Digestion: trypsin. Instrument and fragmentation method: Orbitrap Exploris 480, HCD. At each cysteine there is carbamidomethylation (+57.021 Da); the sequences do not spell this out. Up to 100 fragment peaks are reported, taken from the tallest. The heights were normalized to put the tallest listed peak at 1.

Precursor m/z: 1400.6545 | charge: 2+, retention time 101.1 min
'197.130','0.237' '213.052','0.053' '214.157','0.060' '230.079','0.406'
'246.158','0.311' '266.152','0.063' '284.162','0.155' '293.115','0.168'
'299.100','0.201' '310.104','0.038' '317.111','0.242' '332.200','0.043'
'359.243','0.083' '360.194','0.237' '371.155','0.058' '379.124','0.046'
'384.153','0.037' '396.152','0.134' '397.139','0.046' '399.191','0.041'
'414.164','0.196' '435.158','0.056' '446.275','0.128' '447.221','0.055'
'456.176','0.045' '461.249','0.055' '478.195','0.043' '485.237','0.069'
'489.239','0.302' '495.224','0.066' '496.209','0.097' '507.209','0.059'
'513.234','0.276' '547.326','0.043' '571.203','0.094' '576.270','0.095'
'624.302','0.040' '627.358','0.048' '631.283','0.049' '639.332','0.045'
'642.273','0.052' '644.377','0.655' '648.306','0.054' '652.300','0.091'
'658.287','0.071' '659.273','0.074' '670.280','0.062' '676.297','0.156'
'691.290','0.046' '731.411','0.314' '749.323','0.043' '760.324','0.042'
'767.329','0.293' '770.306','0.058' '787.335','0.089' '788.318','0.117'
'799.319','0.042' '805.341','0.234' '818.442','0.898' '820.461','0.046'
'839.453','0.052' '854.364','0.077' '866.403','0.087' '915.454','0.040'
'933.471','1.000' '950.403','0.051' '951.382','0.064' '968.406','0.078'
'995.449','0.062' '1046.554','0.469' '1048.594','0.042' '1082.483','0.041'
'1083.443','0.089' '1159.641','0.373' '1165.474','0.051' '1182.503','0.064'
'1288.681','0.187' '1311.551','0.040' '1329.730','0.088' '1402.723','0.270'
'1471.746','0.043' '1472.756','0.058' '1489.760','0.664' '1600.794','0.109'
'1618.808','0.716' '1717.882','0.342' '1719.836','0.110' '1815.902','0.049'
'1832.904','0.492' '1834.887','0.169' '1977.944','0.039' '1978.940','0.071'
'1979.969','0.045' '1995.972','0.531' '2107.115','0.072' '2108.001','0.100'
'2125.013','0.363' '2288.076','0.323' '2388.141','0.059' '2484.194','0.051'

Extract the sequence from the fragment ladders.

Taking the precursor at m/z 1400.6545 with its charge of 2+, we get a neutral mass of 2799.294 Da.

For the y series, read from the C-terminus and start from water plus a proton (19.018):
y2 246.158: +227.140 = perhaps A + R, or L/I + N, or Q + V (order unknown)
y3 359.243: +113.085 = L/I
y4 446.275: +87.032 = S
y5 547.326: +101.051 = T
y6 644.377: +97.051 = P
y7 731.411: +87.034 = S
y8 818.442: +87.031 = S
y9 933.471: +115.029 = D
y10 1046.554: +113.083 = L/I
y11 1159.641: +113.087 = L/I
y12 1288.681: +129.040 = E
y13 1402.723: +114.042 = N
y14 1489.760: +87.037 = S
y15 1618.808: +129.048 = E
y16 1717.882: +99.074 = V
y17 1832.904: +115.022 = D
y18 1995.972: +163.068 = Y
y19 2125.013: +129.041 = E
y20 2288.076: +163.063 = Y
y22 2484.194: +196.118 = perhaps P + V (order unknown)
Last y -> MH+ (whole peptide): 316.11 = an open gap

From a start of one proton (1.007), the b ions read from the N-terminal end:
b2 230.079: +229.072 = perhaps D + N (order unknown)
b3 317.111: +87.032 = S
b4 414.164: +97.053 = P
b5 513.234: +99.070 = V
b6 676.297: +163.063 = Y
b7 805.341: +129.044 = E
b8 968.406: +163.065 = Y
b9 1083.443: +115.037 = D
b10 1182.503: +99.060 = V
b11 1311.551: +129.048 = E

So far the sequence reads [229.072 Da]SPVYEYDVESNELLDSSPTSL[227.140 Da], with masses in place of the unread parts. L is written for L/I.

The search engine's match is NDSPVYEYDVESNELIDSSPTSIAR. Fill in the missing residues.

The gap of 229.072 is ND, calculated 229.070.
The gap of 227.140 is AR, calculated 227.138.
Calculated mass 2799.272 Da; observed 2799.294 Da.

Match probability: 99%
What each peak is: 197.130 [internal-PV] | 213.052 [b2-NH3] | 230.079 [b2] | 246.158 [y2] | 266.152 [internal-SPV-H2O] | 284.162 [internal-SPV] | 293.115 [internal-YE] | 299.100 [b3-H2O] | 317.111 [b3] | 359.243 [y3] | 360.194 [internal-PVY] | 396.152 [b4-H2O] | 397.139 [b4-NH3] | 399.191 [internal-DSPV] | 414.164 [b4] | 446.275 [y4] | 456.176 [internal-YEY] | 485.237 [a5] | 489.239 [internal-PVYE] | 495.224 [b5-H2O] | 496.209 [b5-NH3] | 507.209 [internal-EYDV] | 513.234 [b5] | 547.326 [y5] | 644.377 [y6] | 648.306 [a6] | 652.300 [internal-PVYEY] | 658.287 [b6-H2O] | 659.273 [b6-NH3] | 676.297 [b6] | 731.411 [y7] | 767.329 [internal-PVYEYD] | 787.335 [b7-H2O] | 788.318 [b7-NH3] | 805.341 [b7] | 818.442 [y8] | 915.454 [y9-H2O] | 933.471 [y9] | 950.403 [b8-H2O] | 951.382 [b8-NH3] | 968.406 [b8] | 1046.554 [y10] | 1083.443 [b9] | 1159.641 [y11] | 1165.474 [b10-NH3] | 1182.503 [b10] | 1288.681 [y12] | 1311.551 [b11] | 1402.723 [y13] | 1471.746 [y14-H2O] | 1472.756 [y14-H2O+i] | 1489.760 [y14] | 1600.794 [y15-H2O] | 1618.808 [y15] | 1717.882 [y16] | 1832.904 [y17] | 1977.944 [y18-H2O] | 1978.940 [y18-NH3] | 1995.972 [y18] | 2125.013 [y19] | 2288.076 [y20] | 2484.194 [y22]